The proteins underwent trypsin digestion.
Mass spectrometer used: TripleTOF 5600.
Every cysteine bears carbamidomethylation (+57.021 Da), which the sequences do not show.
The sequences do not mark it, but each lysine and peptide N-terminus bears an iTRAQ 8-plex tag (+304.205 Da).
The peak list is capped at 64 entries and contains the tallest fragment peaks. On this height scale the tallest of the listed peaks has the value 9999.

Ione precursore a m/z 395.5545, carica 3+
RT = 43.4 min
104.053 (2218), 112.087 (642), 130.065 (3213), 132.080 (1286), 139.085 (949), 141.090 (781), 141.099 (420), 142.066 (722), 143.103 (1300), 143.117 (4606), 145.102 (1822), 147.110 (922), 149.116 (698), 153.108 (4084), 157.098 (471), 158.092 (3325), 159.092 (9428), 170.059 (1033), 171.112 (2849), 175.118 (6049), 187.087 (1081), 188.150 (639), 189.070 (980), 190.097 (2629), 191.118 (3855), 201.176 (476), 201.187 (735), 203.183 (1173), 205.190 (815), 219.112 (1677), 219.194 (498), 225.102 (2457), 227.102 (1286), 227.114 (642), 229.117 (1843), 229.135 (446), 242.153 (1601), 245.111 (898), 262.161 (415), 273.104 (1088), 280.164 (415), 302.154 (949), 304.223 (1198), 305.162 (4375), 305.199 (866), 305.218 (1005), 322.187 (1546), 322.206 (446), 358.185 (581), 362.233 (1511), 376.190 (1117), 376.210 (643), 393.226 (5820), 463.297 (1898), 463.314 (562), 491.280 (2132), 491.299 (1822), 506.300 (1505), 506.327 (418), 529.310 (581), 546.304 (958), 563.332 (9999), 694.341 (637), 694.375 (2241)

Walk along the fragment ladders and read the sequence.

In neutral form, the 3+ precursor at m/z 395.5545 has a mass of 1183.642 Da.

Stepping through the y ions from the C-terminus, beginning from water plus a proton (19.018):
y1 175.118: +156.100 = R
y2 322.187: +147.069 = F
y3 393.226: +71.039 = A
y4 506.300: +113.074 = L/I
y5 563.332: +57.032 = G
y6 694.375: +131.043 = M
Beyond the last y ion, up to the whole peptide (MH+): 490.27 = W with the terminal +304.21

Calculated mass 1183.648 Da; matched peptide WMGIAFR. The masses do not tell L from I, so that choice is not read from the ladders.

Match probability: 99%
Assigned peaks: y1 at 175.118 | y2 at 322.187 | y3 at 393.226 | y4 at 506.300 | y5 at 563.332 | y6 at 694.375 | b1 at 491.299 | y1-17 at 158.092 | y2-17 at 305.162 | y5-17 at 546.304 | a1 at 463.297 | GI-28 internal at 143.117 | GI internal at 171.112 | MG internal at 189.070 | AF-28 internal at 191.118 | AF internal at 219.112 | MGI internal at 302.154 | Imm-M at 104.053 | Imm-R-17 at 112.087 | Imm-W at 159.092